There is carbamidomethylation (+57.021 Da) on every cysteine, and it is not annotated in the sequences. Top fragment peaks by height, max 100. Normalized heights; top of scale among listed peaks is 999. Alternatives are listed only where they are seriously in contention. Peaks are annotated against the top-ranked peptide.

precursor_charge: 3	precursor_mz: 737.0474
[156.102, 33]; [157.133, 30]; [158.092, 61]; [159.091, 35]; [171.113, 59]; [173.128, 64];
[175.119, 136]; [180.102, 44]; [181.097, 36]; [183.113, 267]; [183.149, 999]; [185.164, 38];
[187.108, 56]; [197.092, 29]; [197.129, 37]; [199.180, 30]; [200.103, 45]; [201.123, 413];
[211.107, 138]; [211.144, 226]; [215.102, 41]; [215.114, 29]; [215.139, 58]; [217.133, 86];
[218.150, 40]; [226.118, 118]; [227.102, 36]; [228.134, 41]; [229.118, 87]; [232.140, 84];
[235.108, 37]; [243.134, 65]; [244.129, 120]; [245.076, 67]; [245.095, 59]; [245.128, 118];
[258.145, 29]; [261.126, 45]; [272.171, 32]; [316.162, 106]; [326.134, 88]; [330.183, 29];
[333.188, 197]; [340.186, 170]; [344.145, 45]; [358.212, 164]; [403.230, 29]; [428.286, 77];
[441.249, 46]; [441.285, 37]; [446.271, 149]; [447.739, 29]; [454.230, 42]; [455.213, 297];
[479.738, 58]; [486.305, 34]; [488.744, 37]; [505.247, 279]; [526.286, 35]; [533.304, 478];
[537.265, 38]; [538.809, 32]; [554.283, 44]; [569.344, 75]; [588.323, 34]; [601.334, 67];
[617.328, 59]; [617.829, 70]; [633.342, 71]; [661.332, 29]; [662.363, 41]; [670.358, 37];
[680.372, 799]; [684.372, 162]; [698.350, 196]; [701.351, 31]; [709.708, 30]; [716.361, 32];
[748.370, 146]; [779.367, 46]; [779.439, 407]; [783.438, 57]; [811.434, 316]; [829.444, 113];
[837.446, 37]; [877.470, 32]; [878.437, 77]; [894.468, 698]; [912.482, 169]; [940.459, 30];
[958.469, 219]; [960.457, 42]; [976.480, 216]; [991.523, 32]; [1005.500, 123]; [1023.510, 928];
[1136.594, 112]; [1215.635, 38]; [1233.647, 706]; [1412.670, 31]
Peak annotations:
  158.09 y(1)-NH3
  175.12 y(1)
  183.15 internal PI-CO
  187.11 internal VD-CO
  197.13 internal IT-H2O
  201.12 a(2)
  211.11 b(2)-H2O
  211.14 internal PI
  215.10 internal VD
  215.11 y(2)-NH3
  215.14 internal IT
  217.13 internal PF-CO
  229.12 b(2)
  232.14 y(2)
  235.11 internal FS
  243.13 internal IE
  244.13 internal DK
  245.08 internal ED
  245.10 internal M[+15.9949]P
  245.13 internal PF
  261.13 internal LM[+15.9949]
  316.16 y(3)-NH3
  326.13 b(3)-H2O
  333.19 y(3)
  340.19 internal PIE
  344.15 b(3)
  358.21 internal PFL
  446.27 y(4)
  447.74 y(8)^2
  454.23 b(4)-H2O
  455.21 b(4)-NH3
  479.74 b(8)-H2O^2
  486.31 internal KPFL
  488.74 b(8)^2
  505.25 internal PFLM[+15.9949]
  533.30 y(5)
  537.27 b(9)^2
  554.28 internal PIEDV
  617.33 y(11)^2
  617.83 y(11)^2+i
  662.36 y(6)-H2O
  680.37 y(6)
  698.35 b(6)-H2O
  701.35 internal PIEDVF
  716.36 b(6)
  779.44 y(7)
  811.43 b(7)-H2O
  829.44 b(7)
  894.47 y(8)
  912.48 b(8)-CH4SO
  958.47 b(8)-H2O
  976.48 b(8)
  1005.50 y(9)-H2O
  1023.51 y(9)
  1136.59 y(10)
  1215.64 y(11)-H2O
  1233.65 y(11)
  1412.67 b(12)-H2O
Peptide candidates:
* EVDKPFLM[+15.9949]PIEDVFSITGR, high
Modifications: oxidation on M8
Molecular formula: C100H157N23O31S
Error: +3.0 ppm
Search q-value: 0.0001
From protein: Elongation factor Tu (tuf, B5Y989)
Order taken from the database: E1-V2, K4-F6

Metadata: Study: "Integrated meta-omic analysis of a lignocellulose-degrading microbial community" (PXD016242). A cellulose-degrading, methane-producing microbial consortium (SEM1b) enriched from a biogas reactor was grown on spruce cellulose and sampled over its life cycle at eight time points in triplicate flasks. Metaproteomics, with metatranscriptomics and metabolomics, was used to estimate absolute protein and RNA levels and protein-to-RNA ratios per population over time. Digestion of the proteins employed trypsin. Setup: Q Exactive, HCD.